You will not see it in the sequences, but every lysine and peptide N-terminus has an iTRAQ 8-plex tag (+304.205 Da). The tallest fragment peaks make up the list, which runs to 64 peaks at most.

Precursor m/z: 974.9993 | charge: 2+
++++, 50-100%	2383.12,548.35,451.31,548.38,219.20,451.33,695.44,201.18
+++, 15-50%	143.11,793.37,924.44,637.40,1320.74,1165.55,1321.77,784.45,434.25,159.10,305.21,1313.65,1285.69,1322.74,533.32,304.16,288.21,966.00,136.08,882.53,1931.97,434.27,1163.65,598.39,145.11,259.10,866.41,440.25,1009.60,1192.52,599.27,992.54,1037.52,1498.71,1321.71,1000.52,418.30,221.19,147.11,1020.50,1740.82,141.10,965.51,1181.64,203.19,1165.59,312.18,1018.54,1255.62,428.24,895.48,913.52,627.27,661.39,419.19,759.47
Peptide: ETEEMLQFWK (99%)
Molecular formula: C75[13C]14H137N19[15N]2O25S
Calculated monoisotopic mass: 1948.0226 Da
Precursor error: -19.7 ppm
Backbone bonds with an ion: 7 of 9
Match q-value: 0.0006
Fragment matches: 451.33 = y1, 924.44 = b5, 637.40 = y2, 784.45 = y3, 434.25 = b1, 1285.69 = y7, 966.00 = precursor-H2O(2+), 1037.52 = b6, 1498.71 = b9, 1165.59 = b7

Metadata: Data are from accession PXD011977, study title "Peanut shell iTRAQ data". The sample comes from Arachis hypogaea. Experimental condition: run type: fraction series; material: shell; extract: high-pH reversed-phase peptide fraction; itraq channels: mixed treatment conditions. Proteolysis was carried out with trypsin. Instrument for these spectra: TripleTOF 5600.